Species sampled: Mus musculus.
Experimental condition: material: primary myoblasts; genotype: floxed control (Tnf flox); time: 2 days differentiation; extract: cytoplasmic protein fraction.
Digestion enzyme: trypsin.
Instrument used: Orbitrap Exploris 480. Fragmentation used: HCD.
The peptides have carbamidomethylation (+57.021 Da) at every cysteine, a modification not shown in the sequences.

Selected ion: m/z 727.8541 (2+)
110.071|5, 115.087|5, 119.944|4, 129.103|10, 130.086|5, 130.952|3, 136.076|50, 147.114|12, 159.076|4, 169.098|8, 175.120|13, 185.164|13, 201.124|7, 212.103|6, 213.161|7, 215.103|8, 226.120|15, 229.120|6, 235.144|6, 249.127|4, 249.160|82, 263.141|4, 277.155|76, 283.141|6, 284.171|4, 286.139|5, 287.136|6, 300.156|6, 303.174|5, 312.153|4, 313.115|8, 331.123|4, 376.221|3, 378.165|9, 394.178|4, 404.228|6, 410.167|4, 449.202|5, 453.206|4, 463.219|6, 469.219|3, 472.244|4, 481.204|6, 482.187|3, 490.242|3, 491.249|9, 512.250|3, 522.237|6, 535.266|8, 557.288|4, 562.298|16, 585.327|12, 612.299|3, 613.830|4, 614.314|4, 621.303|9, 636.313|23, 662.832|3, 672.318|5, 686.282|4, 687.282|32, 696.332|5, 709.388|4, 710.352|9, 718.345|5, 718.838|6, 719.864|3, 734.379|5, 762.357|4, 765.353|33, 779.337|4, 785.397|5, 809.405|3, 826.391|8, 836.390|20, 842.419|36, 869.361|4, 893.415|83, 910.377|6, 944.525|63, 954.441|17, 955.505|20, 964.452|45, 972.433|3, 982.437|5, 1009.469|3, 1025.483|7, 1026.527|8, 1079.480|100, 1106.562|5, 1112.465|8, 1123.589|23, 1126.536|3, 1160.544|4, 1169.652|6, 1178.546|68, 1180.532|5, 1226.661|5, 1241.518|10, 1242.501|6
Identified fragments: {"136.076": "immonium Y", "175.120": "y1+", "215.103": "internal-VD", "235.144": "internal-YV-CO", "249.160": "a2+", "263.141": "internal-YV", "277.155": "b2+", "286.139": "internal-VDA", "303.174": "y2+", "376.221": "b3+", "378.165": "internal-YVD", "404.228": "y3+", "449.202": "internal-YVDA", "491.249": "b4+", "535.266": "y4+", "562.298": "b5+", "636.313": "y5+", "718.838": "precursor-H2O++", "765.353": "y6+", "836.390": "y7+", "893.415": "y8+", "964.452": "y9+", "1079.480": "y10+", "1160.544": "y11-H2O+", "1178.546": "y11+"}
Leading candidate: LYVDAGAETMTQR
Probability: 99%
PTMs: none; Error: +4.5 ppm; Matched intensity: 54%; Species: Mus musculus; Neutral mass: 1453.694 Da; Peptide ends: one end was not made by the enzyme; Order not fixed by the main ion series: L1-Y2